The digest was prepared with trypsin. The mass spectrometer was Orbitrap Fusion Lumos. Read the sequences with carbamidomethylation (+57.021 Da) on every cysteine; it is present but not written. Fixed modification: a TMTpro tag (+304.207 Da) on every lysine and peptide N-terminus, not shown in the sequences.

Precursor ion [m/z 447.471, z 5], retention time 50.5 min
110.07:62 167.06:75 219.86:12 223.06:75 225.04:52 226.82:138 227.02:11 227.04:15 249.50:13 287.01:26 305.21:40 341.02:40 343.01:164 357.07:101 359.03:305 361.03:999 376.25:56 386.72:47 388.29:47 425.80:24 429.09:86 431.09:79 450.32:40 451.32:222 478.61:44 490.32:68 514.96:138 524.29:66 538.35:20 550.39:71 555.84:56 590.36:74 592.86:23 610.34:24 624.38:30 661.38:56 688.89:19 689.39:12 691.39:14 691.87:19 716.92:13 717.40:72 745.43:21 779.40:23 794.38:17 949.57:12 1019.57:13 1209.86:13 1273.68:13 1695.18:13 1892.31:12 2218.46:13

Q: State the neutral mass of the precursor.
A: 2232.319 Da [(m/z − 1.00728) × 5].

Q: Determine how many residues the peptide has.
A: The peptide has 11 residues.

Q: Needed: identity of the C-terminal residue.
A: K, lysine.

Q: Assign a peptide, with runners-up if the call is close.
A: KLEMHQ[+0.9840]GHLVK
Assignment confidence: very high

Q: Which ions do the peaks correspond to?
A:
- 451.32: y1
- 717.40: b7^2+
- 550.39: y2
- 490.32: b3^2+
- 524.29: b8^3+
- 110.07: imm(H)
- 555.84: b4^2+
- 478.61: b7^3+
- 305.21: tag ion
- 624.38: b5^2+
- 425.80: b2^2+
- 688.89: b6^2+